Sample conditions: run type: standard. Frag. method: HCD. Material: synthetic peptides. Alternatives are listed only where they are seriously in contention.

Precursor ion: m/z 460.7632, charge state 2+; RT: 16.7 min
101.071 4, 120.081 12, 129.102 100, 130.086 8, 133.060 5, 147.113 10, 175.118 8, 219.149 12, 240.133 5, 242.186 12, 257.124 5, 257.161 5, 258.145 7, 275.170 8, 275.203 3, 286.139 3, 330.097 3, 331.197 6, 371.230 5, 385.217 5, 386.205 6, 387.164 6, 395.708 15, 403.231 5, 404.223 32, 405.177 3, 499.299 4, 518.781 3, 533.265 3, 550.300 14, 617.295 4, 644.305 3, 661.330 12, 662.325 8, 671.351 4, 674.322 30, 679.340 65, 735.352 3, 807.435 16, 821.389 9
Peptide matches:
- LKEFQQK | 99%
Mods: none
Molecular formula: C42H69N11O12
Explained intensity: 76%
Bond coverage: 6 of 6
Measured neutral mass: 919.512 Da
Peak assignments: y1 147.11, y2 275.17, y3 403.23, y4 550.30, y5 679.34, y6 807.44, y6²⁺ 404.22, b2 242.19, b3 371.23, y1-H2O 129.10, y1-NH3 130.09, y2-H2O 257.16, y2-NH3 258.15, y3-H2O 385.22, y3-NH3 386.21, y4-NH3 533.27, y5-H2O 661.33, y6-NH3²⁺ 395.71, internal QQ 257.12, internal EFQ-H2O 387.16, internal EFQ 405.18, Imm-Q 101.07, Imm-F 120.08